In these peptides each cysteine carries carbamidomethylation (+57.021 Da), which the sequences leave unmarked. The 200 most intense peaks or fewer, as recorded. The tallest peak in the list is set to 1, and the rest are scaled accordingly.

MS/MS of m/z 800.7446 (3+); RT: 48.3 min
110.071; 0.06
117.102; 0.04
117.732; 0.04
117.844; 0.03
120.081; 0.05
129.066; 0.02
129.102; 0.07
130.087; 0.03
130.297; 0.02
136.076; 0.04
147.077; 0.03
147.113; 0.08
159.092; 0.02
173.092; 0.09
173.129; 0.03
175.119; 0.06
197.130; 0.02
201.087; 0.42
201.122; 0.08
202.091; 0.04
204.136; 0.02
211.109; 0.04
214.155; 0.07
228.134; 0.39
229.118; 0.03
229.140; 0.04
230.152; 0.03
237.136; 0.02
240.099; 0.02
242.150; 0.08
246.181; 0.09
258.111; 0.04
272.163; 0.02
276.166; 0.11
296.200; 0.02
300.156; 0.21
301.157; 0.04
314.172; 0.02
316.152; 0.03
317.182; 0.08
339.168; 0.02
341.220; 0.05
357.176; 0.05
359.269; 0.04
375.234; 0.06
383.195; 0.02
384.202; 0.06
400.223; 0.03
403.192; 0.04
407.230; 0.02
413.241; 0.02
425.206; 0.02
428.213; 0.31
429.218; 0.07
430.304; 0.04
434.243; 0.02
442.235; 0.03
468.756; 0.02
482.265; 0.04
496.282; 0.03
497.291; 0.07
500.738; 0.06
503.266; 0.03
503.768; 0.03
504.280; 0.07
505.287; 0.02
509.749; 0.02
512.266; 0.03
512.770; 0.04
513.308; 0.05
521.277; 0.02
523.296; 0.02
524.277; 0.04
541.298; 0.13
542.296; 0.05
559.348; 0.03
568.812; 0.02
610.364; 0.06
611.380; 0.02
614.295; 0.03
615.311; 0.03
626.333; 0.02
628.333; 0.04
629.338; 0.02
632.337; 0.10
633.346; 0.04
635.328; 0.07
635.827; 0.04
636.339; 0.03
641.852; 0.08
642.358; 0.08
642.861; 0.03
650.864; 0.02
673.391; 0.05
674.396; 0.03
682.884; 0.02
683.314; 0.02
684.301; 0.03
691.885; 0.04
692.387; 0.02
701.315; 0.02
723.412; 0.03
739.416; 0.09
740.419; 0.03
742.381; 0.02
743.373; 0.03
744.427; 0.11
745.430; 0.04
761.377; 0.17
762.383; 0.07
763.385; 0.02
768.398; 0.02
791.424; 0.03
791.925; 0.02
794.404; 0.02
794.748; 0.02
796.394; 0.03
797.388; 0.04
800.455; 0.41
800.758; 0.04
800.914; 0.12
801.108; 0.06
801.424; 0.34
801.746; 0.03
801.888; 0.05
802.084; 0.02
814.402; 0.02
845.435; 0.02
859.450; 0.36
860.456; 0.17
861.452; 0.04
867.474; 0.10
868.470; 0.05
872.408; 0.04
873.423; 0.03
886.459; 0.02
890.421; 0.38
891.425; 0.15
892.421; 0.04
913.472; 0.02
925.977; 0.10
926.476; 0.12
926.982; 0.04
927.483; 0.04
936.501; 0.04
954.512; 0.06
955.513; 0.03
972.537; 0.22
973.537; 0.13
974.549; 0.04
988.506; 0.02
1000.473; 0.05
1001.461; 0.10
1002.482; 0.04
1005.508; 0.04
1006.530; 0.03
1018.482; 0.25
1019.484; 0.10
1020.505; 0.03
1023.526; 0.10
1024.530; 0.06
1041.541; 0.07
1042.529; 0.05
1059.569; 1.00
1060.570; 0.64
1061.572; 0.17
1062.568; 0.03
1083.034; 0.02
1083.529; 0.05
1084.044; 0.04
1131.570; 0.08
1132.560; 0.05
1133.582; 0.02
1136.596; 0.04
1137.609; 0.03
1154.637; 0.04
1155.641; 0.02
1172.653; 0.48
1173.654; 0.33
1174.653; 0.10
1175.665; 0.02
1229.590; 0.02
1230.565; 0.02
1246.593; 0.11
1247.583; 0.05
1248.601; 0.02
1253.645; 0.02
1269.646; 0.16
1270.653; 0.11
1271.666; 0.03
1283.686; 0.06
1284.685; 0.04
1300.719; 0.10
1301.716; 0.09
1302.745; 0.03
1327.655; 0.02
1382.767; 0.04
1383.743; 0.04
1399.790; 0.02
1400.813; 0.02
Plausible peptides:
1) FVHLLEQSSLDLQEEQEVTR - very likely, 90%
Modified residues: none | Formula: C104H166N28O37 | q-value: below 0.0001 | Residues whose order the peaks leave open: F1-H3
Marked peaks: [(110.071, "imm(H)"), (120.081, "imm(F)"), (175.119, "y1"), (276.166, "y2"), (316.152, "internal SLD"), (357.176, "internal DLQ"), (375.234, "y3"), (384.202, "b3"), (434.243, "b7^2+"), (468.756, "b8-H2O^2+"), (497.291, "b4"), (500.738, "y8-H2O^2+"), (504.280, "y4"), (505.287, "y4 isotope"), (509.749, "y8^2+"), (512.266, "b9-H2O^2+"), (512.770, "b9-H2O^2+ isotope"), (521.277, "b9^2+"), (568.812, "b10-H2O^2+"), (610.364, "b5"), (615.311, "y5-NH3"), (626.333, "b11-H2O^2+"), (632.337, "y5"), (633.346, "y5 isotope"), (635.328, "b11^2+"), (635.827, "b11^2+ isotope"), (739.416, "b6"), (740.419, "b6 isotope"), (743.373, "y6-H2O"), (761.377, "y6"), (762.383, "y6 isotope"), (763.385, "y6 2nd isotope"), (867.474, "b7"), (868.470, "b7 isotope"), (872.408, "y7-H2O"), (890.421, "y7"), (891.425, "y7 isotope"), (892.421, "y7 2nd isotope"), (936.501, "b8-H2O"), (954.512, "b8"), (955.513, "b8 isotope"), (1000.473, "y8-H2O"), (1001.461, "y8-NH3"), (1018.482, "y8"), (1019.484, "y8 isotope"), (1023.526, "b9-H2O"), (1024.530, "b9-H2O isotope"), (1041.541, "b9"), (1131.570, "y9"), (1136.596, "b10-H2O"), (1154.637, "b10"), (1155.641, "b10 isotope"), (1246.593, "y10"), (1269.646, "b11"), (1270.653, "b11 isotope"), (1271.666, "b11 2nd isotope")]
Looks chimeric with: AEVQISIDANEAIVK (2+), giving y1 147.113, b2 201.087, y2 246.181, b3 300.156, y3 359.269, b4 428.213, y4 430.304, b5 541.298, y5 559.348, b6 628.333, y6 673.391, y7 744.427, y8 859.450, b9 927.483, y9 972.537, y10 1059.569, y11 1172.653, y12 1300.719, y13 1399.790

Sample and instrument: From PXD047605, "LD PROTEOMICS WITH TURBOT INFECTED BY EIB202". Sampled organism(s): Scophthalmus maximus. Sample details: material: liver lipid droplets; time: 48 hours post-injection; treatment: PBS injection (control). Digestion enzyme: trypsin. Spectra were recorded on Q Exactive HF using HCD fragmentation.